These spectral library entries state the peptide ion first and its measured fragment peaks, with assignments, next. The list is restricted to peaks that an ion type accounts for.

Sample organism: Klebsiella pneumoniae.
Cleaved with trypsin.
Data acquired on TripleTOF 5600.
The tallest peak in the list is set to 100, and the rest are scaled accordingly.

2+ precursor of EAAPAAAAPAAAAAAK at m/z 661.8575
129.102 12 y1-H2O
147.112 9 y1
183.075 9 b2-H2O
201.087 27 b2
218.148 9 y2
240.134 100 int(AAP)
272.124 11 b3
311.170 65 int(AAPA)
382.208 53 int(PAAAA)
453.245 44 int(PAAAAA)
670.389 84 y8
741.426 27 y9
812.464 16 y10
883.493 27 y11
954.520 13 y12
Reliability: almost certain, 99%